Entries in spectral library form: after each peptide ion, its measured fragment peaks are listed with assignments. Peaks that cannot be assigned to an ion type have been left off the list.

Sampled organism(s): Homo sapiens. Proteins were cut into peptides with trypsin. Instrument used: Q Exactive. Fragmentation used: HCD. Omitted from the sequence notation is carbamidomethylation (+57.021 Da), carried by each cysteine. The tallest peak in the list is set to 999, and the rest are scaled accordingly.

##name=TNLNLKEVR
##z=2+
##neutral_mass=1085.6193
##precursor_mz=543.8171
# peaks
m/z:175.119; RelativeIntensity:258; ion:y1+
m/z:200.139; RelativeIntensity:136; ion:internal-NL-CO
m/z:216.098; RelativeIntensity:999; ion:b2+
m/z:228.134; RelativeIntensity:134; ion:internal-NL
m/z:258.145; RelativeIntensity:143; ion:internal-KE
m/z:274.187; RelativeIntensity:535; ion:y2+
m/z:329.182; RelativeIntensity:146; ion:b3+
m/z:379.729; RelativeIntensity:126; ion:y6++
m/z:403.230; RelativeIntensity:261; ion:y3+
m/z:436.271; RelativeIntensity:309; ion:y7++
m/z:493.292; RelativeIntensity:191; ion:y8++
m/z:531.324; RelativeIntensity:414; ion:y4+
m/z:644.407; RelativeIntensity:428; ion:y5+
m/z:741.424; RelativeIntensity:270; ion:y6-NH3+
m/z:758.450; RelativeIntensity:924; ion:y6+
m/z:854.507; RelativeIntensity:112; ion:y7-NH3+
m/z:871.533; RelativeIntensity:622; ion:y7+
END
Chance of being right: 99%

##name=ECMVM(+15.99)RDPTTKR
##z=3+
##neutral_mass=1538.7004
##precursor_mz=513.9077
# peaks
m/z:102.055; RelativeIntensity:165; ion:a1+
m/z:104.053; RelativeIntensity:218; ion:M immonium
m/z:175.119; RelativeIntensity:560; ion:y1+
m/z:272.069; RelativeIntensity:674; ion:b2-H2O+
m/z:290.080; RelativeIntensity:160; ion:b2+
m/z:301.684; RelativeIntensity:727; ion:y5++
m/z:403.110; RelativeIntensity:259; ion:b3-H2O+
m/z:404.261; RelativeIntensity:262; ion:y3+
m/z:419.169; RelativeIntensity:113; ion:internal-M(+15.99)RD
m/z:437.248; RelativeIntensity:219; ion:y7++
m/z:478.766; RelativeIntensity:504; ion:y8-CH4SO++
m/z:505.308; RelativeIntensity:337; ion:y4+
m/z:510.765; RelativeIntensity:448; ion:y8++
m/z:518.238; RelativeIntensity:137; ion:internal-VM(+15.99)RD
m/z:528.300; RelativeIntensity:629; ion:y9-CH4SO++
m/z:560.299; RelativeIntensity:478; ion:y9++
m/z:593.820; RelativeIntensity:999; ion:y10-CH4SO++
m/z:602.361; RelativeIntensity:768; ion:y5+
m/z:625.819; RelativeIntensity:594; ion:y10++
m/z:673.836; RelativeIntensity:218; ion:y11-CH4SO++
m/z:705.834; RelativeIntensity:110; ion:y11++
m/z:874.352; RelativeIntensity:91; ion:b7-CH4SO+
m/z:920.340; RelativeIntensity:302; ion:b7-H2O+
END
Chance of being right: 99%